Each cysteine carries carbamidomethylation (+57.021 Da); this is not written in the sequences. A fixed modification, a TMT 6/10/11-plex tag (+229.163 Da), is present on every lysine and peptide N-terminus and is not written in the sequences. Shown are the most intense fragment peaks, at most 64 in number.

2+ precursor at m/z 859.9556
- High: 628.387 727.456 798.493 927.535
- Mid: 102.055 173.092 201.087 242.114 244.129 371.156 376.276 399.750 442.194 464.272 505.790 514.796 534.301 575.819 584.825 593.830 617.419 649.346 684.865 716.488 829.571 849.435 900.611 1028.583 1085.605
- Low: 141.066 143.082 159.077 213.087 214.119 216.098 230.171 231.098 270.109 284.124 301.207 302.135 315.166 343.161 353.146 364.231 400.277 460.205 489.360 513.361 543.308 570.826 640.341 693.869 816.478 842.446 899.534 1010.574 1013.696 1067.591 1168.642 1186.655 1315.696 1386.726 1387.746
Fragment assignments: 301.207 b1, 400.277 b2, 513.361 b3, 628.387 b4, 727.456 b5, 798.493 b6, 927.535 b7, 1028.583 b8, 1085.605 b9, 1186.655 b10, 1315.696 b11, 1386.726 b12, 102.055 y1-H2O, 173.092 y2-H2O, 244.129 y3-H2O, 315.166 y4-H2O, 1010.574 b8-H2O, 1067.591 b9-H2O, 1168.642 b10-H2O, 899.534 a7, 141.066 int(TG-H2O), 143.082 int(AA), 159.077 int(TG), 201.087 int(AE), 213.087 int(ET-H2O), 214.119 int(AAA), 231.098 int(ET), 284.124 int(AET-H2O), 302.135 int(AET), 343.161 int(EAAA), 230.171 intact tag
Top hit: AVLDVAETGTEAAAAT (prob. 99%)
PTMs: only the fixed ones
Mass error: +1.7 ppm
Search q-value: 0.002

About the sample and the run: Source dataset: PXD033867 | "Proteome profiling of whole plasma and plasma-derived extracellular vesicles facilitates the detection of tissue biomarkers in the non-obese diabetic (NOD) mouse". Sample origin: Mus musculus. Plasma from pre-diabetic NOD mice (a type 1 diabetes model) was profiled as whole depleted plasma and as plasma-derived extracellular vesicle fractions. The aim was to test whether parallel analysis increases proteome depth and helps find tissue-enriched proteins. Proteins were cut into peptides with trypsin. Run on Q Exactive HF, fragmented with HCD.